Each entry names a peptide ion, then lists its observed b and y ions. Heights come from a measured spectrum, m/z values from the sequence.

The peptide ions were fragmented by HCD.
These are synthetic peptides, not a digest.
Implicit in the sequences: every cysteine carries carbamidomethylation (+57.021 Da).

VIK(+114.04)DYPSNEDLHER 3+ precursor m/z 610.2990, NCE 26
175.119, 4 = y1
213.160, 15 = b2
221.114, 3 = y3++
277.656, 4 = y4++
304.162, 5 = y2
335.169, 3 = y5++
399.691, 2 = y6++
441.220, 10 = y3
455.298, 13 = b3
456.712, 6 = y7++
500.228, 3 = y8++
548.755, 52 = y9++
554.305, 10 = y4
570.325, 4 = b4
580.783, 2 = b9++
630.286, 25 = y10++
638.296, 1 = b10++
669.331, 17 = y5
687.800, 27 = y11++
733.388, 12 = b5
798.374, 10 = y6
808.869, 100 = y12++
865.411, 11 = y13++
912.417, 11 = y7
917.473, 2 = b7
999.449, 13 = y8
1031.516, 2 = b8
1096.502, 20 = y9
1259.565, 5 = y10

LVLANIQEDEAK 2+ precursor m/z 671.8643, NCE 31
147.113, 5 = y1
213.160, 100 = b2
218.150, 10 = y2
326.244, 25 = b3
347.193, 7 = y3
397.281, 5 = b4
416.706, 1 = y7++
462.219, 14 = y4
473.727, 2 = y8++
509.246, 1 = y9++
511.324, 4 = b5
565.788, 4 = y10++
591.262, 21 = y5
624.408, 2 = b6
719.321, 39 = y6
832.405, 23 = y7
946.448, 48 = y8
1017.485, 58 = y9
1130.569, 62 = y10
1229.637, 4 = y11

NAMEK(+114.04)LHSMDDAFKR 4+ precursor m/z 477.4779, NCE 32
175.119, 57 = y1
186.087, 48 = b2
225.645, 11 = y3++
251.129, 4 = y6+++
261.163, 57 = y4++
303.214, 40 = y2
317.128, 10 = b3
318.677, 36 = y5++
369.506, 12 = y9+++
376.190, 13 = y6++
401.200, 4 = b6++
407.201, 8 = y10+++
441.711, 9 = y7++
450.282, 61 = y3
485.227, 44 = y8++
487.914, 10 = y11+++
521.319, 60 = y4
530.928, 17 = y12+++
553.756, 90 = y9++
574.608, 47 = y13+++
598.287, 15 = y14+++
610.298, 48 = y10++
636.346, 60 = y5
731.367, 72 = y11++
751.373, 73 = y6
795.888, 100 = y12++
861.409, 25 = y13++
882.414, 36 = y7
969.446, 80 = y8
1106.505, 35 = y9
1219.589, 15 = y10